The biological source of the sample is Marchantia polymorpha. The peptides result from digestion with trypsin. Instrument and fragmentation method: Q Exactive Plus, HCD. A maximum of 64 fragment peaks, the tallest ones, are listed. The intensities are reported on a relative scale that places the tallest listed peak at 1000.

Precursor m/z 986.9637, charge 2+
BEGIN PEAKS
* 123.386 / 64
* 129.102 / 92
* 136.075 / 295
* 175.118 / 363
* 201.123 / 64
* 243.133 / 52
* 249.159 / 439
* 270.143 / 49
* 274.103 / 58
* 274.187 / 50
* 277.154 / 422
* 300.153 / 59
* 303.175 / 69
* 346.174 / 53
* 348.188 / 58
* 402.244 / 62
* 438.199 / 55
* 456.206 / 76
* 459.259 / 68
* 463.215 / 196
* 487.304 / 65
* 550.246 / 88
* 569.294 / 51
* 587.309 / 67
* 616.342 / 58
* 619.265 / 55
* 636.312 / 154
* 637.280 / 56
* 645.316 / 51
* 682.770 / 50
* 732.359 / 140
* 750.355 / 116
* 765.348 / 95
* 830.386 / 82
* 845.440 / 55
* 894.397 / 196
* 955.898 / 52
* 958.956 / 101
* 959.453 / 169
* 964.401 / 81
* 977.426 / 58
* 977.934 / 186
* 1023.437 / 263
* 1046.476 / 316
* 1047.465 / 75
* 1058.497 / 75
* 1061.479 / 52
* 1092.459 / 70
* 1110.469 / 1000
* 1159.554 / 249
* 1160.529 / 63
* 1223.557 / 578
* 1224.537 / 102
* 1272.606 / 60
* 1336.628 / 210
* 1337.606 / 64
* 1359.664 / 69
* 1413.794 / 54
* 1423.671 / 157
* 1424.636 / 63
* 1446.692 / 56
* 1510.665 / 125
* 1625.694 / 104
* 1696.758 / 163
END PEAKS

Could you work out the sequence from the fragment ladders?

Neutral precursor mass: 1971.913 Da, from m/z 986.9637 at charge 2+.

y series, read from the C-terminus, starting from water plus a proton (19.018):
y1 175.118: +156.100 = R
y2 274.187: +99.069 = V
y3 402.244: +128.057 = Q
y5 636.312: +234.068 = a gap that fits M(+15.99) + S (order open)
y6 765.348: +129.036 = E
y7 894.397: +129.049 = E
y8 1023.437: +129.040 = E
y9 1110.469: +87.032 = S
y10 1223.557: +113.088 = L/I
y11 1336.628: +113.071 = L/I
y12 1423.671: +87.043 = S
y ion 1696.758: +273.087 = residues not identified by this step
Step from the final y ion to the whole peptide (MH+): 276.16 = a gap that fits L/I + Y (order open)

The b-ion series, read from the N-terminus, with a start of 1.007 (one proton):
b2 277.154: +276.147 = a gap that fits L/I + Y (order open)
b3 348.188: +71.034 = A
b4 463.215: +115.027 = D
b5 550.246: +87.031 = S
b6 637.280: +87.034 = S
b7 750.355: +113.075 = L/I
b ion 1337.606: +587.251 = residues not identified by this step
b ion 1424.636: +87.030 = S

Across the two ladders, b 1424.636 to the complement of y 402.244: 147.05 = M(+15.99)

Together the steps give {276.147}ADSSLLSEEESM[+15.9949]QVR, with each open stretch written as its mass. I and L are not distinguished.

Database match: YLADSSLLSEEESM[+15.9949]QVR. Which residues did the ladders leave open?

276.147: YL, 276.147 by calculation
The peptide's calculated mass is 1971.910 Da.

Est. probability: 0.99
Assigned peaks: 1110.469 -> y9 | 1223.557 -> y10 | 249.159 -> a2 | 277.154 -> b2 | 175.118 -> y1 | 1046.476 -> y9-CH4SO | 136.075 -> immonium Y | 1023.437 -> y8 | 1159.554 -> y10-CH4SO | 1336.628 -> y11 | 463.215 -> b4 | 894.397 -> y7 | 1696.758 -> y15 | 1423.671 -> y12 | 636.312 -> y5 | 732.359 -> b7-H2O | 750.355 -> b7 | 765.348 -> y6 | 550.246 -> b5 | 1092.459 -> y9-H2O | 1359.664 -> y12-CH4SO | 201.123 -> int. SL | 1337.606 -> b12 | 1424.636 -> b13 | 402.244 -> y3 | 300.153 -> int. LAD | 274.103 -> int. ADS | 348.188 -> b3 | 1446.692 -> y13-CH4SO | 637.280 -> b6 | 619.265 -> b6-H2O | 845.440 -> b8-H2O | 274.187 -> y2